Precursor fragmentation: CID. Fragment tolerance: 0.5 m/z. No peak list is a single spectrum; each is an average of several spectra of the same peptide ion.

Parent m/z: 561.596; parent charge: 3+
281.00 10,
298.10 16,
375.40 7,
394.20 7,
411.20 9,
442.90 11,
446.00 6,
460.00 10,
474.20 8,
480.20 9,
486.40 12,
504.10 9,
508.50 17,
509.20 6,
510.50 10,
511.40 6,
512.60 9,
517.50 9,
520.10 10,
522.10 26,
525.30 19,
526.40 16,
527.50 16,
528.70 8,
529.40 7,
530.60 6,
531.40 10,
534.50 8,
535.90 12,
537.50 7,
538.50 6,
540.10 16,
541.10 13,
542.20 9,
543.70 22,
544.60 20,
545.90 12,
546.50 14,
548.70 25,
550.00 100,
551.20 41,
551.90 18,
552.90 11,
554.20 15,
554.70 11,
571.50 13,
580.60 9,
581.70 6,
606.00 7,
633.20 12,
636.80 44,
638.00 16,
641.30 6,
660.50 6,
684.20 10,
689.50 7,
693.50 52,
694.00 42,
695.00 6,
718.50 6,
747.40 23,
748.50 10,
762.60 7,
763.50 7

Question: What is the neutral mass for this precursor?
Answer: 1681.766 Da, the result of (m/z minus 1.00728) times 3.

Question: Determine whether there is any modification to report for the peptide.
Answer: Yes. On the peptide: carbamidomethylation on C1.

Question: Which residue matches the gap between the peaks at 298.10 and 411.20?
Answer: Spacing 113.10 -> leucine or isoleucine (L/I), residue mass 113.08.

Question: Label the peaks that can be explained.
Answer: 633.20 (y5); 747.40 (y6 +N); 442.90 (y7++ +H); 486.40 (y8++ +S); 522.10 (y9++ +A); 571.50 (y10++ +V); 636.80 (y11++ +M); 693.50 (y12++ +L); 298.10 (b2 +C[+57.0215]H); 411.20 (b3 +L); 641.30 (b5 +MV); 748.50 (y6 isotope)

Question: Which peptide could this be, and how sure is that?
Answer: C[+57.0215]HLMVASHNEESIR [almost certain, 99%]